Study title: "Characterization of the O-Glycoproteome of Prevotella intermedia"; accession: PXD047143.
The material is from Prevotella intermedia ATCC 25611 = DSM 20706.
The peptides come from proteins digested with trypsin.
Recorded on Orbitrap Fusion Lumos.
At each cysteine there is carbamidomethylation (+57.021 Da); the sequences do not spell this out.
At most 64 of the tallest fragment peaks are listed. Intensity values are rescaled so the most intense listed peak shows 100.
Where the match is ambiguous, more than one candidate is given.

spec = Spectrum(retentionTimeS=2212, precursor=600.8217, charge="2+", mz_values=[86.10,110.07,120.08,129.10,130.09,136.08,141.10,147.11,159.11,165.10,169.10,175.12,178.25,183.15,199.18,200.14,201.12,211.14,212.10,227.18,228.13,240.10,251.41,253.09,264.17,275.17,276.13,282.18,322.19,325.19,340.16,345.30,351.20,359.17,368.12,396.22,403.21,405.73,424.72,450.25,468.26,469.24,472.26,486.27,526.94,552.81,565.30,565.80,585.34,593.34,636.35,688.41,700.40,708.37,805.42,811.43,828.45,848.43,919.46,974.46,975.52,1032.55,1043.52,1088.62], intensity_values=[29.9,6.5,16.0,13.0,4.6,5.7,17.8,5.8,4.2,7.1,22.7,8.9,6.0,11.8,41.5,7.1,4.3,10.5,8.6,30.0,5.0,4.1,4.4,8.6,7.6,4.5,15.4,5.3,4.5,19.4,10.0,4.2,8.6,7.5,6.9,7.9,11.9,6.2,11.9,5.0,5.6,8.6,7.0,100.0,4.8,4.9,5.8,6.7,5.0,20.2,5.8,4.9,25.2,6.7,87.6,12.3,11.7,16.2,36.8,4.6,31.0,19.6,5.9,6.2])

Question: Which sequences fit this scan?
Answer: {"APLNPDGTFIR": "confident, 99%"}

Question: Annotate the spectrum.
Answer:
- imm(L/I), 86.10
- imm(F), 120.08
- a2, 141.10
- b2, 169.10
- y1, 175.12
- b3-H2O, 264.17
- b3, 282.18
- int PLN, 325.19
- b4, 396.22
- y7++, 403.21
- y10++, 565.30
- y10++ isotope, 565.80
- y5, 593.34
- y6, 708.37
- y7, 805.42
- y8, 919.46
- y9, 1032.55

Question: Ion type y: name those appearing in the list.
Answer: y1, y5, y6, y7, y8, y9 and y10.

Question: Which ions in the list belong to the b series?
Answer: b2, b3 and b4.

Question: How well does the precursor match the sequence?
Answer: The computed m/z is 600.8222; the error is therefore -0.9 ppm.